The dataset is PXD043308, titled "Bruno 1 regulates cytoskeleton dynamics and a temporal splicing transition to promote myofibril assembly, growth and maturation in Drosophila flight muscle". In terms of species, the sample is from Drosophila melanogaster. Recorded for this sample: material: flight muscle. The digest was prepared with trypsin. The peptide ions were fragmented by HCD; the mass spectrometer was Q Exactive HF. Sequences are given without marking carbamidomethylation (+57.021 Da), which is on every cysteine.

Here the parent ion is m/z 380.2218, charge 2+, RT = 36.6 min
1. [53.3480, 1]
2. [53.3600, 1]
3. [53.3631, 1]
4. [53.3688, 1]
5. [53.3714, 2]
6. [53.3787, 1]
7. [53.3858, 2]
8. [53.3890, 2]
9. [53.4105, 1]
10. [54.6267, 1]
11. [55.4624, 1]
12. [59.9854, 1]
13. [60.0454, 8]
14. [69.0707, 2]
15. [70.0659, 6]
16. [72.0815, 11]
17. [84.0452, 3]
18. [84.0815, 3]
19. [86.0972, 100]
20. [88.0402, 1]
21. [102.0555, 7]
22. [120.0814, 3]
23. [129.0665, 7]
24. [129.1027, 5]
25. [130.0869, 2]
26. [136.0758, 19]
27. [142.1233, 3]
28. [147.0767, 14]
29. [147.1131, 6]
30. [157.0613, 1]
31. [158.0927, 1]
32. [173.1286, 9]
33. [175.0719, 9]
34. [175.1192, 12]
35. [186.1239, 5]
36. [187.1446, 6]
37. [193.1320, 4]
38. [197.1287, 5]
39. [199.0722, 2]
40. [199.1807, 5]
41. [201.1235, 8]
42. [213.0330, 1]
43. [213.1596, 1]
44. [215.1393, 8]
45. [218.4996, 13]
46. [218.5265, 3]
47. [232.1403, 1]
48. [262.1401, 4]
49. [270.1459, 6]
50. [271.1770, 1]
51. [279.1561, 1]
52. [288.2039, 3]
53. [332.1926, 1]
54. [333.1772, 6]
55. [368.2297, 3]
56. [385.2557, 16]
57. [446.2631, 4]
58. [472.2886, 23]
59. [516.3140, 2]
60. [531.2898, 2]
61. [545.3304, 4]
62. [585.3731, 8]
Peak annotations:
imm(L/I) 86.10
y4 472.29
y3 385.26
a2 147.08
y1 175.12
SL-CO internal 173.13
b2 175.07
SL internal 201.12
y5 585.37
a1 60.05
imm(P) 70.07
b3-H2O 270.15
y2 288.20
y3-NH3 368.23
y2-NH3 271.18
y1-NH3 158.09
b2-H2O 157.06
Ranked matches:
1) SSLSPLR (prob. 0.99)
Molecular formula: C32H58N10O11 | Calculated monoisotopic mass: 758.4287 Da | Share of listed intensity explained: 57% | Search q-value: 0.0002 | Source protein: Uncharacterized protein CG45076 (CG45076, C0HK92) | Protein positions: 150-156 | Species: Drosophila melanogaster | Measured neutral mass: 758.429 Da